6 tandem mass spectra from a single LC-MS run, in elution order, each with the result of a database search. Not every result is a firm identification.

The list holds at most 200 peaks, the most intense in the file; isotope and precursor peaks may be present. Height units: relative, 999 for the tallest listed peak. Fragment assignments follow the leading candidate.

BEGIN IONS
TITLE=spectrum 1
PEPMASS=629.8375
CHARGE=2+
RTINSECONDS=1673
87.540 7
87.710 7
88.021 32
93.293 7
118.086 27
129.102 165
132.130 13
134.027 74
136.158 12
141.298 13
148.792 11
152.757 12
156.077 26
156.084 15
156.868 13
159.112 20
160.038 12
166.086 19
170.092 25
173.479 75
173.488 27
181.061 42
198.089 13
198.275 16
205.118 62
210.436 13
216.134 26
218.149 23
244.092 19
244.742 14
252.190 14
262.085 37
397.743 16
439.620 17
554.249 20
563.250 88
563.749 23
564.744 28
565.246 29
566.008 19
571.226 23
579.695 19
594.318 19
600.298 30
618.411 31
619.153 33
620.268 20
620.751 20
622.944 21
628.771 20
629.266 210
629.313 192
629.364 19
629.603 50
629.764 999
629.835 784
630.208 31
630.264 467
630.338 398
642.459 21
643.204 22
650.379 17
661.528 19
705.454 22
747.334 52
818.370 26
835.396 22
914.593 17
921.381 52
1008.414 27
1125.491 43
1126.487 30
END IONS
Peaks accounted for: none
Top hit: no confident match
Measured neutral mass: 1257.660 Da

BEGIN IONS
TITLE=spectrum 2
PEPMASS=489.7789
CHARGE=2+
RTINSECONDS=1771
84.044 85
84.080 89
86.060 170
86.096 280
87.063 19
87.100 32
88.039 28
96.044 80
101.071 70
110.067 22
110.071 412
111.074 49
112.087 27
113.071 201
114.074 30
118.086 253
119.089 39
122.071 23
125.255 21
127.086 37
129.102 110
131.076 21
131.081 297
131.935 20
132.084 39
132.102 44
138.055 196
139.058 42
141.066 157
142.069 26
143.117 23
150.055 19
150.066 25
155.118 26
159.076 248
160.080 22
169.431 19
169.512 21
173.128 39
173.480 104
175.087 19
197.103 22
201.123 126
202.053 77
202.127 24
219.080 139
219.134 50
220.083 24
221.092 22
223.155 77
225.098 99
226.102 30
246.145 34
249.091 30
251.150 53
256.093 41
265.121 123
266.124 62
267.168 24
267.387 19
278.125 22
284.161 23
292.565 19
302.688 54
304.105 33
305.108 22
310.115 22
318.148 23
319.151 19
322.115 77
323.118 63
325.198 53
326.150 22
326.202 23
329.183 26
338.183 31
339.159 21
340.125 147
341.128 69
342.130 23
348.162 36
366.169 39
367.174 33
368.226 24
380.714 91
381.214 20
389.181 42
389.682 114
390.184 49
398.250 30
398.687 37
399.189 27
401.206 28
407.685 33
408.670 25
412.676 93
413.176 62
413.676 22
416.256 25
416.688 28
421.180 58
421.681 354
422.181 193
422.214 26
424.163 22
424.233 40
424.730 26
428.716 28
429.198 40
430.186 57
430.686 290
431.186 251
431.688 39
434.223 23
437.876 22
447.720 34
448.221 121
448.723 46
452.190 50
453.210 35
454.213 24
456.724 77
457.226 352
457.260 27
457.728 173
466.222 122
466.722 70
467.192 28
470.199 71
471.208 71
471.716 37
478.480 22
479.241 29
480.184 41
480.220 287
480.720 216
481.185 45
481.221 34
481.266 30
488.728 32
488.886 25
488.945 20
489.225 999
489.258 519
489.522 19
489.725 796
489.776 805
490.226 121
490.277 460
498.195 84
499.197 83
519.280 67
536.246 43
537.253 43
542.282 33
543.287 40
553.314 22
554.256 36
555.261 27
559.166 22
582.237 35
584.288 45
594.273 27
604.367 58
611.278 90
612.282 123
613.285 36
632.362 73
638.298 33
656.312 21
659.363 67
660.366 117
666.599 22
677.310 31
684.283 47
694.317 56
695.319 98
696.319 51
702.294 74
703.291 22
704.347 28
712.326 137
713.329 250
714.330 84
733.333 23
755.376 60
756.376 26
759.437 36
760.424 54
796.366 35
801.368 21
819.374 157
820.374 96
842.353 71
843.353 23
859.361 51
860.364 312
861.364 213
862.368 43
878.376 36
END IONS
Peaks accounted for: none
Top hit: none found
Measured neutral mass: 977.543 Da
Some peaks fit a peptide that may have been co-isolated: GTDSHITM[Oxidation]V (2+, m/z 488.72): 118.086 [y1]; 159.076 [b2]; 265.121 [y2]; 366.169 [y3]; 498.195 [b5]; 611.278 [b6]; 712.326 [b7]; 859.361 [b8]

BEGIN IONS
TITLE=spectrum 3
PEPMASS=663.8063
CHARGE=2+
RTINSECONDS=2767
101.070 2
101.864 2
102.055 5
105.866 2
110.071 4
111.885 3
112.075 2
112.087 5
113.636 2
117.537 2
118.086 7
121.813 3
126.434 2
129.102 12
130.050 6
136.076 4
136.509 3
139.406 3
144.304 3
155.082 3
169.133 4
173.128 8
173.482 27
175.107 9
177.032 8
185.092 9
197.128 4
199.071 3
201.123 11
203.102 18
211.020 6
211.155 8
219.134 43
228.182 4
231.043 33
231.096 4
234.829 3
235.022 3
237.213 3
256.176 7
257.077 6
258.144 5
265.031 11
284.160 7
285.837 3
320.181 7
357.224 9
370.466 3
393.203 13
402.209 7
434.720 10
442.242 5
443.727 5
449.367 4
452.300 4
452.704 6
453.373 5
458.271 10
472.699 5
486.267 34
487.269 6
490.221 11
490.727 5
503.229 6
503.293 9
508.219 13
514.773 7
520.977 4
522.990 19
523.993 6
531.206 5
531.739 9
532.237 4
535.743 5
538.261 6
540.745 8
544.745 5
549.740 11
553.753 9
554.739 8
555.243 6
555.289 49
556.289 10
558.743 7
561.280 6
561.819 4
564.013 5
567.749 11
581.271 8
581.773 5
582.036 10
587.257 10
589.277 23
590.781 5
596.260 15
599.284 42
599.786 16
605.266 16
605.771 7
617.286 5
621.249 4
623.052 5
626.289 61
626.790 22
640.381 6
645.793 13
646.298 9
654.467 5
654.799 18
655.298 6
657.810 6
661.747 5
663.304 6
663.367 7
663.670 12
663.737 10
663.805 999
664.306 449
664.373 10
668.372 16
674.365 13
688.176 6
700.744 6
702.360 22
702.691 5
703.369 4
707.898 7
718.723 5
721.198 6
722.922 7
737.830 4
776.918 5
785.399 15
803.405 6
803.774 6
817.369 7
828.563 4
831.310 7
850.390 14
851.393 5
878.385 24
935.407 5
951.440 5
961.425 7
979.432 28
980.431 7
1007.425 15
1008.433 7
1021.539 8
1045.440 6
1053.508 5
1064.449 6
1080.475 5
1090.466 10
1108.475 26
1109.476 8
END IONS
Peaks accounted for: none
Top hit: no reliable match
Measured neutral mass: 1325.598 Da

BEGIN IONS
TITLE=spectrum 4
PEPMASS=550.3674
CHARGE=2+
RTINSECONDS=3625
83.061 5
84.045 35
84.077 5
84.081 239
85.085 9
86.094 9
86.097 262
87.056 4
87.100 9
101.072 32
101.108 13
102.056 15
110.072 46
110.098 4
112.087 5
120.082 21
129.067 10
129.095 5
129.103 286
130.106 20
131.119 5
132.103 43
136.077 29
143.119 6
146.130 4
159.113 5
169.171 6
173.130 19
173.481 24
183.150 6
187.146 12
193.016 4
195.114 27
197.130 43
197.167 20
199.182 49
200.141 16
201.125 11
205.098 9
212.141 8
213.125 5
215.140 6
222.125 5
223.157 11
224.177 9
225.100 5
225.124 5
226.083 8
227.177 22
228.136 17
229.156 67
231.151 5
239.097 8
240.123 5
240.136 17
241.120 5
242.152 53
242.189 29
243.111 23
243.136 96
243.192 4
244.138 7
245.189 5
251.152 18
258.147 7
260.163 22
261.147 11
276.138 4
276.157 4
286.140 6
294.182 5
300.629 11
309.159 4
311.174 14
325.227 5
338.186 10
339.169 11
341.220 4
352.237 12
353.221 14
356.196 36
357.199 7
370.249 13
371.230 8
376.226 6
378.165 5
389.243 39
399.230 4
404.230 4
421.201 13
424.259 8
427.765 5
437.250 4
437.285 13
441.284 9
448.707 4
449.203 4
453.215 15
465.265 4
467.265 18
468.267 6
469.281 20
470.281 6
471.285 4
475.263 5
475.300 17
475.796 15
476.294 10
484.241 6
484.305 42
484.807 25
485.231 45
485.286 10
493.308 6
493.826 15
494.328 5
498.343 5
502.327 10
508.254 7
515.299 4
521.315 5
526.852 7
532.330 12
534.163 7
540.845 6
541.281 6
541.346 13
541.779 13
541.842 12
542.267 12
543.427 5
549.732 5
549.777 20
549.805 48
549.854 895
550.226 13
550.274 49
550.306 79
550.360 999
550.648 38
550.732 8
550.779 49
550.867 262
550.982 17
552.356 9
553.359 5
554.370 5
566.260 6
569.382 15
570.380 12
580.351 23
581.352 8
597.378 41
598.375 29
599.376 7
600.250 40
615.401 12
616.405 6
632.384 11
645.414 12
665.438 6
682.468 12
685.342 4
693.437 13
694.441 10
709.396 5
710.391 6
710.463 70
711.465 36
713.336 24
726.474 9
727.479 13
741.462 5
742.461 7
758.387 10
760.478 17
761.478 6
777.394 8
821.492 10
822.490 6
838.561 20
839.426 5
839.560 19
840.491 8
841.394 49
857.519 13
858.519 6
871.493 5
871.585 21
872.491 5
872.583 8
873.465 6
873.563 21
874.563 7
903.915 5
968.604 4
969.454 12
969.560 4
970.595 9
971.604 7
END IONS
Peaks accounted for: 84.045 [imm Q-NH3]; 84.081 [imm K-NH3]; 85.085 [imm K-NH3 isotope]; 86.097 [imm L/I]; 87.100 [imm L/I isotope]; 101.072 [imm Q]; 101.108 [imm K]; 120.082 [imm F]; 132.103 [y1]; 199.182 [a2]; 227.177 [b2]; 229.156 [y2]; 376.226 [y3]; 404.230 [internal KQF]; 437.285 [y7 2+]; 493.826 [y8 2+]; 494.328 [y8 2+ isotope]; 498.343 [internal IKKQ]; 532.330 [internal KKQF]; 632.384 [y5]; 760.478 [y6]; 761.478 [y6 isotope]; 871.585 [b7]; 872.583 [b7 isotope]; 873.563 [y7]; 874.563 [y7 isotope]
Top hit: LLIKKQFPL
Reliability: 0.85
Modified residues: none | Precursor error: +3.4 ppm | Explained intensity: 17% | Measured neutral mass: 1098.720 Da | Order taken from the database: K5-Q6
Likely also present: KLQNIIKEL (2+, m/z 549.85): 242.189 [b2]; 261.147 [y2]; 370.249 [b3]; 389.243 [y3]; 502.327 [y4]; 597.378 [b5]; 710.463 [b6]; 838.561 [b7]; 857.519 [y7]; 970.595 [y8]

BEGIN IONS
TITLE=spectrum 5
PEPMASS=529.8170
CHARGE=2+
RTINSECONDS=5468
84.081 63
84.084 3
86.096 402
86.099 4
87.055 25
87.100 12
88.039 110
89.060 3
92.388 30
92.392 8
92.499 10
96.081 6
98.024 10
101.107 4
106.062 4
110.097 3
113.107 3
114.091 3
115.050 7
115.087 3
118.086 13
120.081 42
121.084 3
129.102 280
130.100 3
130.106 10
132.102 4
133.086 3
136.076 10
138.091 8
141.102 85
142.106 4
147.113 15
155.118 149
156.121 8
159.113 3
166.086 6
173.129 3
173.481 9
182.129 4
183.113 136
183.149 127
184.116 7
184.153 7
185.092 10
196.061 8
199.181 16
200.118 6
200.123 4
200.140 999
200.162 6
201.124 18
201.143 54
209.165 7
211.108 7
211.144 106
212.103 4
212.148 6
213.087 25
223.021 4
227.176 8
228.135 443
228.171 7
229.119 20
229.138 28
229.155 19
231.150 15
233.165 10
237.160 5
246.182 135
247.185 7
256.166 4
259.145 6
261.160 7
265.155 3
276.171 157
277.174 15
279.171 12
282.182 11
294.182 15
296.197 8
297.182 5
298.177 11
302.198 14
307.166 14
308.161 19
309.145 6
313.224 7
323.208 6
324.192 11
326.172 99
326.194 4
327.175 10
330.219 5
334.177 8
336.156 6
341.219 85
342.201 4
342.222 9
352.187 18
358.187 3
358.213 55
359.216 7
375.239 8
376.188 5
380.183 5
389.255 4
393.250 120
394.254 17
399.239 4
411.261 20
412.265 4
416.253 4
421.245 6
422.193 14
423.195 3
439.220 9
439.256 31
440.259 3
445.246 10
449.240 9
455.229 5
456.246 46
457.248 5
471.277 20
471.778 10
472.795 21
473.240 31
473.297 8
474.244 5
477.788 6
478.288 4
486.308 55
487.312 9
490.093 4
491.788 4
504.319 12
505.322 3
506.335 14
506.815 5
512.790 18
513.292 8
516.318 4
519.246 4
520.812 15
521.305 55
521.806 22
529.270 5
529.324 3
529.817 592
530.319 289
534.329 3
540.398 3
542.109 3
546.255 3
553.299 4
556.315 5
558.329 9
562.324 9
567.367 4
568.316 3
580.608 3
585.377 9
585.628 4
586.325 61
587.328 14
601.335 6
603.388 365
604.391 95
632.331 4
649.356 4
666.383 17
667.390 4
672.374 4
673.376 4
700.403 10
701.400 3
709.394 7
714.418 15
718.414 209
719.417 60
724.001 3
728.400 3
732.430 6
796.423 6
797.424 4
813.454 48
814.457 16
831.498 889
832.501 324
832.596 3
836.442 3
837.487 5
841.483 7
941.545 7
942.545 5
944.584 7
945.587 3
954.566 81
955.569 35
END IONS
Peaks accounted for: 84.081 [imm K-NH3]; 86.096 [imm L/I]; 87.055 [imm N]; 87.100 [imm L/I isotope]; 88.039 [imm D]; 101.107 [imm K]; 118.086 [y1]; 120.081 [imm F]; 121.084 [imm F isotope]; 185.092 [internal DP-CO]; 200.140 [a2]; 201.124 [internal LD-CO]; 201.143 [a2 isotope]; 211.108 [b2-NH3]; 213.087 [internal DP]; 228.135 [b2]; 228.171 [y2-H2O]; 229.119 [internal LD]; 229.138 [b2 isotope]; 229.155 [y2-NH3]; 233.165 [internal FL-CO]; 246.182 [y2]; 247.185 [y2 isotope]; 261.160 [internal FL]; 302.198 [y5 2+]; 313.224 [a3]; 323.208 [b3-H2O]; 324.192 [b3-NH3]; 326.172 [internal LDP]; 327.175 [internal LDP isotope]; 341.219 [b3]; 342.222 [b3 isotope]; 358.213 [internal PFL]; 359.216 [internal PFL isotope]; 389.255 [internal FLK]; 416.253 [y7 2+]; 439.220 [b4-NH3]; 456.246 [b4]; 457.248 [b4 isotope]; 471.277 [b8 2+]; 471.778 [b8 2+ isotope]; 473.240 [internal LDPF]; 474.244 [internal LDPF isotope]; 486.308 [internal PFLK]; 487.312 [internal PFLK isotope]; 506.335 [y4]; 520.812 [parent-H2O 2+]; 521.305 [parent-NH3 2+]; 521.806 [parent-NH3 2+ isotope]; 529.817 [parent 2+]; 530.319 [parent 2+ isotope]; 553.299 [b5]; 603.388 [y5]; 604.391 [y5 isotope]; 700.403 [y6-H2O]; 701.400 [y6-H2O isotope]; 718.414 [y6]; 719.417 [y6 isotope]; 796.423 [b7-NH3]; 797.424 [b7-NH3 isotope]; 813.454 [b7]; 814.457 [b7 isotope]; 831.498 [y7]; 832.501 [y7 isotope]; 941.545 [b8]; 942.545 [b8 isotope]
Top hit: INLDPFLKV
Reliability: 0.70
Measured neutral mass: 1057.619 Da

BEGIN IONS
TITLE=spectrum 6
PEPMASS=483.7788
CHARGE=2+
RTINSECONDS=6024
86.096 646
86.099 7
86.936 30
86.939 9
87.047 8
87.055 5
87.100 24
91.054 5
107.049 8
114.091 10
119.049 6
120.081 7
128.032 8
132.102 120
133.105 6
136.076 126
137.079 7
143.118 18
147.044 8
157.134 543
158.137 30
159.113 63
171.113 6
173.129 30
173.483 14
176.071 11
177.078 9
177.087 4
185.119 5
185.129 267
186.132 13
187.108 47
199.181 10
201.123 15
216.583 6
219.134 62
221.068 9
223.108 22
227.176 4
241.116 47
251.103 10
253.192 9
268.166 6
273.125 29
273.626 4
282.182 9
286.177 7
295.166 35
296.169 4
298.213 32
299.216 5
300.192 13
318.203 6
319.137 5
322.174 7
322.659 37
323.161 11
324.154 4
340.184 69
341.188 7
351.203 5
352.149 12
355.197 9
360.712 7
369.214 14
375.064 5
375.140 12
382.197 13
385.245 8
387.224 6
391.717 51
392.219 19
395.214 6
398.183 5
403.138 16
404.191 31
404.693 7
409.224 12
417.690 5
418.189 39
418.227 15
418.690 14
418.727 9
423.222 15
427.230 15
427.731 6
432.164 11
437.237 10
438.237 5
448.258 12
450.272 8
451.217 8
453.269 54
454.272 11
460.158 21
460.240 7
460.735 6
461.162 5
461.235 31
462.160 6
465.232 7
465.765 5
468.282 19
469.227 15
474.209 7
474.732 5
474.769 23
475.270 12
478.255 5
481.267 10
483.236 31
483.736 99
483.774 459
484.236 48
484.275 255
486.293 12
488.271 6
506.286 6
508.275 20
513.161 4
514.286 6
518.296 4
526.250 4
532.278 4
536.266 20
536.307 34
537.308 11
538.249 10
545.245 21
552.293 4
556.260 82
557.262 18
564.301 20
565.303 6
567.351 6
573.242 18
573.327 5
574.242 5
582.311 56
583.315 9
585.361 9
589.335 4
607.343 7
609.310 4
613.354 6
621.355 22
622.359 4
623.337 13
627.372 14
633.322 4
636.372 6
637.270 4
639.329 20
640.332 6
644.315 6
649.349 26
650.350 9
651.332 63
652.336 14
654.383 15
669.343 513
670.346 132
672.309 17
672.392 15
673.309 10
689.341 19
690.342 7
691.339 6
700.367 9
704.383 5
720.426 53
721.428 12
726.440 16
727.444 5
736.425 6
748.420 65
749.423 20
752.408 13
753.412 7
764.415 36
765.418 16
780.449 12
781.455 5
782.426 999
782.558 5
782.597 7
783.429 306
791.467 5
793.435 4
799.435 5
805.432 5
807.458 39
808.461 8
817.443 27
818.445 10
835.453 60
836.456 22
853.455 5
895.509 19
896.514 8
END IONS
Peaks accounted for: 86.096 [imm L/I]; 114.091 [y1-H2O]; 132.102 [y1]; 133.105 [y1 isotope]; 136.076 [imm Y]; 137.079 [imm Y isotope]; 157.134 [a2]; 158.137 [a2 isotope]; 185.129 [b2]; 186.132 [b2 isotope]; 199.181 [internal LL-CO]; 201.123 [y2-H2O]; 219.134 [y2]; 223.108 [internal SY-CO]; 227.176 [internal LL]; 251.103 [internal SY]; 298.213 [b3]; 299.216 [b3 isotope]; 382.197 [y3]; 385.245 [internal ALLS]; 451.217 [y4-H2O]; 469.227 [y4]; 474.769 [parent-H2O 2+]; 475.270 [parent-H2O 2+ isotope]; 483.774 [parent 2+]; 484.275 [parent 2+ isotope]; 538.249 [y5-H2O]; 556.260 [y5]; 557.262 [y5 isotope]; 567.351 [b6-H2O]; 585.361 [b6]; 651.332 [y6-H2O]; 652.336 [y6-H2O isotope]; 669.343 [y6]; 670.346 [y6 isotope]; 720.426 [a7]; 721.428 [a7 isotope]; 748.420 [b7]; 749.423 [b7 isotope]; 764.415 [y7-H2O]; 765.418 [y7-H2O isotope]; 782.426 [y7]; 783.429 [y7 isotope]; 807.458 [a8]; 808.461 [a8 isotope]; 817.443 [b8-H2O]; 818.445 [b8-H2O isotope]; 835.453 [b8]; 836.456 [b8 isotope]; 853.455 [y8]
Top hit: IALLSSYSI
Reliability: 0.95
Modified residues: none | Precursor error: -0.3 ppm | Explained intensity: 72% | Measured neutral mass: 965.543 Da | Order taken from the database: none
Likely also present: SVISVVSYL (2+, m/z 483.78): 187.108 [b2]; 295.166 [y2]; 300.192 [b3]; 387.224 [b4]; 481.267 [y4]; 486.293 [b5]; 672.392 [b7]; 780.449 [y7]

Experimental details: Taxon: Homo sapiens. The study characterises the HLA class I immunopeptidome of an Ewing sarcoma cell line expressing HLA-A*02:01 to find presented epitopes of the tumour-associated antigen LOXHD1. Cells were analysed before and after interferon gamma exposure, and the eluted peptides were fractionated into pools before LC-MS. Sample conditions: run type: fraction series; strain: SK-N-MC expressing HLA-A*02:01; material: cells; health: Ewing sarcoma; treatment: interferon gamma; dose: 100 IU/mL; time: 24 h; extract: HLA class I peptides (bb7.2 immunoprecipitation); fraction: 4. No protease digestion was performed before the peptides were measured. Instrument: Orbitrap Fusion, HCD.